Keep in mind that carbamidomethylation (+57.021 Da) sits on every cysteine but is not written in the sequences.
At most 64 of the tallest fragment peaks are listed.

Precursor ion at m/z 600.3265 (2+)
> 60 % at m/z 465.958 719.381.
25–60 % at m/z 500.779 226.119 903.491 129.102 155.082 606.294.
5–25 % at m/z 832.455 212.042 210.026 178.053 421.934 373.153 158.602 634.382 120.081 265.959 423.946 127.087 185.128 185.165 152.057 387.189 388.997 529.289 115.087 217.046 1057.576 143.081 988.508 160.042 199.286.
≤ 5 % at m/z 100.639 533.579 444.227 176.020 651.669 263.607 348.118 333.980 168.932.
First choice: AAGPALLDACLK
Assignment confidence: confident
Error: +0.4 ppm
Matched intensity: 41%
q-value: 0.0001
Measured neutral mass: 1198.638 Da
Assigned peaks: 115.09 a2, 129.10 y1-H2O, 143.08 b2, 226.12 internal-AGP, 500.78 y9^2+, 529.29 y10^2+, 606.29 y5, 719.38 y6, 832.46 y7, 903.49 y8, 1057.58 y10

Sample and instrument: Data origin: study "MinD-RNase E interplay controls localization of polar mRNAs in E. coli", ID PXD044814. The specimen is from Escherichia coli. Experimental condition: strain: chi1488 (minicell-producing); material: minicells (cell poles); extract: anti-GFP pull-down of MS2-GFP-bound RNA, on-bead tryptic digest. Protease for the digest: trypsin. Measured on Q Exactive Plus. The software merged each recognised isotope cluster into one peak at charge 1.